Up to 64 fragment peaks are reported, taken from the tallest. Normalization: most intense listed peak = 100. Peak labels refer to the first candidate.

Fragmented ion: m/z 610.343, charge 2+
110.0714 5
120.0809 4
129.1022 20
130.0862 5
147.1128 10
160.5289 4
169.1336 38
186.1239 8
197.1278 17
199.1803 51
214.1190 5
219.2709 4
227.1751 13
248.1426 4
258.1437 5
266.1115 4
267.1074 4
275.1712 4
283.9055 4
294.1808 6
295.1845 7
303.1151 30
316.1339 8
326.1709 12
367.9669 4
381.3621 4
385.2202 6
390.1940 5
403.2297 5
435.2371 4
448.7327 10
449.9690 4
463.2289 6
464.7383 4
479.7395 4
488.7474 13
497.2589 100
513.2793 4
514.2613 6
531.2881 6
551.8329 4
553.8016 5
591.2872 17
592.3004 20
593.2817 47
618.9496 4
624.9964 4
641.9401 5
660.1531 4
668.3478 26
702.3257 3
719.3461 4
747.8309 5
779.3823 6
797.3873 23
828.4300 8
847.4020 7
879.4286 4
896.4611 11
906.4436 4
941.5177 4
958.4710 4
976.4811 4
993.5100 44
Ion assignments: y1+ = 147.1128 | y2+ = 275.1712 | y3+ = 403.2297 | y4+ = 531.2881 | y5+ = 668.3478 | y6+ = 797.3873 | y7+ = 896.4611 | y7++ = 448.7327 | y8+ = 993.5100 | y8++ = 497.2589 | y9++ = 553.8016 | b2+ = 227.1751 | y1-H2O+ = 129.1022 | y1-NH3+ = 130.0862 | y2-NH3+ = 258.1437 | y3-H2O+ = 385.2202 | y4-H2O+ = 513.2793 | y4-NH3+ = 514.2613 | y6-H2O+ = 779.3823 | y6-H2O++ = 390.1940 | y7-NH3+ = 879.4286 | y8-NH3+ = 976.4811 | y8-NH3++ = 488.7474 | a2+ = 199.1803 | internal-PV-CO = 169.1336 | internal-PV = 197.1278 | internal-EH = 267.1074 | internal-PVE = 326.1709 | internal-PVEH = 463.2289 | internal-PVEHQ = 591.2872 | internal-PVEHQQ = 719.3461 | imm H = 110.0714
Assignment: LLPVEHQQQK
Confidence: 0.99
Share of listed intensity explained: 68% | Neutral mass: 1218.671 Da | Termini: one end was not made by the enzyme

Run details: Organism: Homo sapiens. Recorded for this sample: material: buccal epithelial cells; clinical group: healthy control. The peptides result from digestion with trypsin. MS2 spectra: HCD, acquired on Q Exactive HF-X.